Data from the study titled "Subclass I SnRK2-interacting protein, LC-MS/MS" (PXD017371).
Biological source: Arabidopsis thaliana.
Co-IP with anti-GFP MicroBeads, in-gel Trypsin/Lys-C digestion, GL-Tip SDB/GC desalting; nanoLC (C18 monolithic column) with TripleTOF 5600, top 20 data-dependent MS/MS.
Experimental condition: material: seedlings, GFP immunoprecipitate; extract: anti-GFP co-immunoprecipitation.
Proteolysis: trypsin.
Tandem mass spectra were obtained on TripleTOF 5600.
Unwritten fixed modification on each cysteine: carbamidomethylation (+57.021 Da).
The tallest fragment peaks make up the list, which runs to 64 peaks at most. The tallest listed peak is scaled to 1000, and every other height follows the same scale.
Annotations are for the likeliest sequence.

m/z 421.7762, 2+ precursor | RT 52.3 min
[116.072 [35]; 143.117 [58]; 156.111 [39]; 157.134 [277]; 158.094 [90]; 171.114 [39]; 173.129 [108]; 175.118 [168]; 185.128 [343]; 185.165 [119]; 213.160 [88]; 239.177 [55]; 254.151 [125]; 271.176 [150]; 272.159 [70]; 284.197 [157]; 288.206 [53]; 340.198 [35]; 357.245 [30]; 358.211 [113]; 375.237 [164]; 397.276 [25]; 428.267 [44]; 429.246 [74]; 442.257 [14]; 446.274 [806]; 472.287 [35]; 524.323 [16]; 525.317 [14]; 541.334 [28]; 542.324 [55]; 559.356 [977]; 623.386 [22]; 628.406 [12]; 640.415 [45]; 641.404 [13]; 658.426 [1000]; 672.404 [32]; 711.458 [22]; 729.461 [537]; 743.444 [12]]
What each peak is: 175.12 [y1 +R] | 288.21 [y2 +L] | 375.24 [y3 +S] | 446.27 [y4 +A] | 559.36 [y5 +L] | 658.43 [y6 +V] | 729.46 [y7 +A] | 185.13 [b2 +LA] | 284.20 [b3 +V] | 397.28 [b4 +L] | 158.09 [y1-NH3] | 271.18 [y2-NH3] | 358.21 [y3-NH3] | 428.27 [y4-H2O] | 429.25 [y4-NH3] | 542.32 [y5-NH3] | 640.42 [y6-H2O] | 641.40 [y6-NH3] | 711.46 [y7-H2O] | 157.13 [a2] | 143.12 [AV-CO internal] | 171.11 [AV internal] | 185.17 [VL-CO internal] | 213.16 [VL internal] | 254.15 [LAS-H2O internal] | 272.16 [LAS internal]
Peptide call: LAVLASLR - 99%
Chemical formula: C38H71N11O10; Monoisotopic mass: 841.5385 Da; Intensity explained: 92%; Cleavages seen: 7 of 7; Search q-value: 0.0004; Measured neutral mass: 841.538 Da